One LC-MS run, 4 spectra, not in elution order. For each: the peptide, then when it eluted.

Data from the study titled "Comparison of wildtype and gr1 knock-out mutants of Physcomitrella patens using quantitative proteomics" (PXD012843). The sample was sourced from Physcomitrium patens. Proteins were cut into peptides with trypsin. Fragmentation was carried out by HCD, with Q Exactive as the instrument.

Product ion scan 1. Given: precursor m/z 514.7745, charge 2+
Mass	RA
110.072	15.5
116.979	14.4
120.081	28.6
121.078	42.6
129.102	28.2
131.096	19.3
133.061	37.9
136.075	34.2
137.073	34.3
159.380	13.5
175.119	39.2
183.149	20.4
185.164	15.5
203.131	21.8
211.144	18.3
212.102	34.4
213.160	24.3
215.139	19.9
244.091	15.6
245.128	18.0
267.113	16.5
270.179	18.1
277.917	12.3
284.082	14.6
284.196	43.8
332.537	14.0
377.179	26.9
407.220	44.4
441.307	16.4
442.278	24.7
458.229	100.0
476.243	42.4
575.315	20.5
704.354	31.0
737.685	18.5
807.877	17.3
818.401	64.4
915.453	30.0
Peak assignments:
175.119 y1 +R
377.179 y3 +SD
476.243 y4 +V
575.315 y5 +V
704.354 y6 +E
818.401 y7 +N
915.453 y8 +P
458.229 y8^2
211.144 b2 +IP
183.149 a2
Sequence: IPNEVVSDR (prob. 99%)
tR = 63.2 min

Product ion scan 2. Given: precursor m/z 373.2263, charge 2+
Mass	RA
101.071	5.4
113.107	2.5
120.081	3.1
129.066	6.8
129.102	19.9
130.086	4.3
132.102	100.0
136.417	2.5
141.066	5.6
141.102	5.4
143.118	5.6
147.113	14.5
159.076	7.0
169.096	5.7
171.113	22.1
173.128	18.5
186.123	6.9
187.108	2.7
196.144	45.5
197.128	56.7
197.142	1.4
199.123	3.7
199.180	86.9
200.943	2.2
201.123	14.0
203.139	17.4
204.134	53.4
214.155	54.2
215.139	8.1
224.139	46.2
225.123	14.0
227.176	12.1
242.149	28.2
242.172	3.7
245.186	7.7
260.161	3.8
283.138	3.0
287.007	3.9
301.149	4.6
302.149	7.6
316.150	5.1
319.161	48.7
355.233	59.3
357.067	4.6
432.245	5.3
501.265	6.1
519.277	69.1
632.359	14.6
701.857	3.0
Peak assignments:
147.113 y1 +K
204.134 y2 +G
319.161 y3 +D
432.245 y4 +I
519.277 y5 +S
632.359 y6 +I
227.176 b2 +LI
129.102 y1-H2O
130.086 y1-NH3
186.123 y2-H2O
187.108 y2-NH3
301.149 y3-H2O
501.265 y5-H2O
199.180 a2
316.150 int SID
Sequence: LISIDGK (prob. 99%)
tR = 76.6 min

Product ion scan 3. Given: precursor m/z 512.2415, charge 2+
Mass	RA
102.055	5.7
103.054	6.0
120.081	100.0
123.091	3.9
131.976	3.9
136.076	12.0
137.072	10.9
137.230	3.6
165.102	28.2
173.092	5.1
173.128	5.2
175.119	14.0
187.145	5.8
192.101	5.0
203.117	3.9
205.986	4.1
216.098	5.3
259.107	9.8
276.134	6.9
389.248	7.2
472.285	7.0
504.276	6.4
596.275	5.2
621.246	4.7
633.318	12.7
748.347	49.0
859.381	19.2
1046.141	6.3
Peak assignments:
175.119 y1 +R
389.248 y3 +TI
504.276 y4 +D
633.318 y5 +E
748.347 y6 +D
276.134 b2 +FQ
859.381 y7-NH3
259.107 b2-NH3
102.055 immonium E
120.081 immonium F
Sequence: FQDEDTIR (prob. 99%)
tR = 60.3 min

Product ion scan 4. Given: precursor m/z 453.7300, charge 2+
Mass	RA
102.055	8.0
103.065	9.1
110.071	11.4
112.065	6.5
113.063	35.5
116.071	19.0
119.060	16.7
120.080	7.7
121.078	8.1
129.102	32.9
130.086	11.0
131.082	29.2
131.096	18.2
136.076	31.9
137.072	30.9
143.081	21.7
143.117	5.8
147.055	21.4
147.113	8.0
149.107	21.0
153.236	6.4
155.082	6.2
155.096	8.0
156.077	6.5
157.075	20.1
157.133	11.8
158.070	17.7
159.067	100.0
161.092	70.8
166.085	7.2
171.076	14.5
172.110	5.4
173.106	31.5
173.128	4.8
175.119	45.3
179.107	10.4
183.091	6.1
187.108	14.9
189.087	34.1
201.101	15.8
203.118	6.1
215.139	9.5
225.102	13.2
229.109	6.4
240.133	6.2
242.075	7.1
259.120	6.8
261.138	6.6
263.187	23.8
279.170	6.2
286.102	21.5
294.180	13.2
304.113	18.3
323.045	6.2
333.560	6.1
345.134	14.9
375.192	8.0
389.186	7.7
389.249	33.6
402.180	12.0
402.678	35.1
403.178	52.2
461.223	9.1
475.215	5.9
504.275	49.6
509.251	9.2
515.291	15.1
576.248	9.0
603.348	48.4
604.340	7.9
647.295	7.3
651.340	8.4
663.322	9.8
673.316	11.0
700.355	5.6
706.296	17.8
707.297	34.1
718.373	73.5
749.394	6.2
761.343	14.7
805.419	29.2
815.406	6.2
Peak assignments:
175.119 y1 +R
389.249 y3 +TI
504.275 y4 +D
603.348 y5 +V
718.373 y6 +D
805.419 y7 +S
189.087 b2 +TS
304.113 b3 +D
403.178 b4 +V
700.355 y6-H2O
171.076 b2-H2O
286.102 b3-H2O
161.092 a2
Sequence: TSDVDTIR (prob. 99%)
tR = 44.0 min